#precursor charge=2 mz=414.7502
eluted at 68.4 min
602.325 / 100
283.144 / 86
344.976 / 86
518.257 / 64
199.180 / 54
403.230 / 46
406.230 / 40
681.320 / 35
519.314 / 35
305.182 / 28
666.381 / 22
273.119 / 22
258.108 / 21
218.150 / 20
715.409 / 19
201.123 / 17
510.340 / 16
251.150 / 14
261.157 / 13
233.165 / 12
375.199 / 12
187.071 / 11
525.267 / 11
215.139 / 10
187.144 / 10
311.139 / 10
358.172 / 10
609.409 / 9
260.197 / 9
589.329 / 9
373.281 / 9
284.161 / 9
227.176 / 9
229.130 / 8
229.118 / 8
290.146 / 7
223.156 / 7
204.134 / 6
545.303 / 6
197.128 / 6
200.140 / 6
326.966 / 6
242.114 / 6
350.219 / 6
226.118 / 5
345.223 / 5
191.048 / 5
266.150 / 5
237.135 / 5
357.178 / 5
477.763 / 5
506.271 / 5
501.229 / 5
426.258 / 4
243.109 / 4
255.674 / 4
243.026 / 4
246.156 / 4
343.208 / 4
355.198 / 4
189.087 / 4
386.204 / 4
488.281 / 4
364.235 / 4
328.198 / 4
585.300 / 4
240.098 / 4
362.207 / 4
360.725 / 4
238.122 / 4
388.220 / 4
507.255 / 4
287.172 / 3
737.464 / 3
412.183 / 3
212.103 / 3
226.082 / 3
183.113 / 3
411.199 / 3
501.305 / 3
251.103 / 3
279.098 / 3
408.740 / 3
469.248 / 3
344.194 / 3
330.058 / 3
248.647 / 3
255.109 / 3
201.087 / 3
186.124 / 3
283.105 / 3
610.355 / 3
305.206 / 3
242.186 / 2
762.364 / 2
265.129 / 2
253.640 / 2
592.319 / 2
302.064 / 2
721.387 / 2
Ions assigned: 199.180 -> a2 | 227.176 -> b2 | 229.130 -> y2-NH3 | 240.098 -> int GEA-H2O | 246.156 -> y2 | 258.108 -> int GEA | 328.198 -> y3-NH3 | 345.223 -> y3 | 357.178 -> int GEAV | 545.303 -> y5 | 585.300 -> y6-NH3 | 602.325 -> y6 | 715.409 -> y7
Proposed peptide: LLGEAVAR, probability 0.80; else LLLNEAR, probability 0.15
Likely interfering peptide: YFITSAK (2+, m/z 415.23): 218.150 -> y2 | 305.182 -> y3 | 311.139 -> b2 | 406.230 -> y4 | 519.314 -> y5 | 525.267 -> b4 | 666.381 -> y6

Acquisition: Sample organism: Chlorobaculum tepidum TLS. The peptides result from digestion with trypsin. The peptide ions were fragmented by HCD.